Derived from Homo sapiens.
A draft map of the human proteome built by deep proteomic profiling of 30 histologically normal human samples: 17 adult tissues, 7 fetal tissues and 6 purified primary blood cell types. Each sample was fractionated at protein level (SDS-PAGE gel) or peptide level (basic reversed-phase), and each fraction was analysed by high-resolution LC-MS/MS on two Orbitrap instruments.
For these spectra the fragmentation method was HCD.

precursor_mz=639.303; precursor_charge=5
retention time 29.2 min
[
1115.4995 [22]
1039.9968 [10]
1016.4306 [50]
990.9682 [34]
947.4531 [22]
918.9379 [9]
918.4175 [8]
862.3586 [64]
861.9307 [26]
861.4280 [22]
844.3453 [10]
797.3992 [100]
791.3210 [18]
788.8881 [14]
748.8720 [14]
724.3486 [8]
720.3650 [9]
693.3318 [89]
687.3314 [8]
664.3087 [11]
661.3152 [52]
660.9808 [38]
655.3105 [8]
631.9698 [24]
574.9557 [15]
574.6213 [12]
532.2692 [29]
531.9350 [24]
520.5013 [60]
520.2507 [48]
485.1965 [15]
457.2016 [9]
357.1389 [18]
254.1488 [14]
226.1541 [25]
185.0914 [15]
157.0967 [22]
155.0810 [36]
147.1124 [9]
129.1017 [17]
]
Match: KMEEESGAPGVPSGN[Deamidated]GAPGPKGEGERPAQNEK
Est. probability: 0.90
Calculated monoisotopic mass: 3191.4789 Da | Protein: Heterogeneous nuclear ribonucleoprotein M (HNRNPM, P52272) | Protein positions: 17-48 | Residues the ladder does not order: K1-G7, P9-G10, G16-A17, P20-E31
Annotated peaks: y1-H2O+ 129.1017, y1+ 147.1124, PG internal 155.0810, GV internal 157.0967, PS internal 185.0914, PK internal 226.1541, PGV internal 254.1488, PSGN[Deamidated] internal 357.1389, PSGN[Deamidated]GA internal 485.1965, y15+++ 531.9350, y15+++ isotope 532.2692, y17+++ 574.6213, y17+++ isotope 574.9557, y19+++ 631.9698, y20+++ 660.9808, y20+++ isotope 661.3152, y21+++ 693.3318, y13++ 720.3650, y14++ 748.8720, y15-NH3++ 788.8881, b7+ 791.3210, y15++ 797.3992, b8-H2O+ 844.3453, y17++ 861.4280, y17++ isotope 861.9307, b8+ 862.3586, y18++ 918.9379, y19++ 947.4531, y20++ 990.9682, b10+ 1016.4306, b11+ 1115.4995